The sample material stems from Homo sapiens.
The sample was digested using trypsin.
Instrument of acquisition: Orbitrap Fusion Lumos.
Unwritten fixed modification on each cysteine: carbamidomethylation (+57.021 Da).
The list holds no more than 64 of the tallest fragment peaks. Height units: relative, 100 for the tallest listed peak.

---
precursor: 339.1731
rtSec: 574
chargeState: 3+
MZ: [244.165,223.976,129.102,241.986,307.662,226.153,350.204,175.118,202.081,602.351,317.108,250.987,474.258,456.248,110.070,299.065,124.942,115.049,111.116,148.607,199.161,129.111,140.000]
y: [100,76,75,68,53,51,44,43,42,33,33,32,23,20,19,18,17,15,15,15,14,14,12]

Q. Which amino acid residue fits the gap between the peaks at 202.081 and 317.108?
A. The difference is 115.027, which corresponds to aspartate (D), residue mass 115.027.

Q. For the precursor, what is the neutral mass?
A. By the relation M = (m/z − 1.00728) × 3, M is 1014.497 Da.

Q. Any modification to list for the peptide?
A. Nope.

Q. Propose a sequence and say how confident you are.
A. SNDPKTEPK (0.99)

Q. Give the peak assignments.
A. y1-H2O at 129.102; b2 at 202.081; y2-H2O at 226.153; y2 at 244.165; b3 at 317.108; y6²⁺ at 350.204; y4-H2O at 456.248; y4 at 474.258; y5 at 602.351

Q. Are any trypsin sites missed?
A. Yes; the enzyme missed 1, after K5.

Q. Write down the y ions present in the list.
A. y2, y4, y5 and y6.

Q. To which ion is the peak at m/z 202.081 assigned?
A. m/z 202.081: b2, the first 2 residues (SN), charge 1+.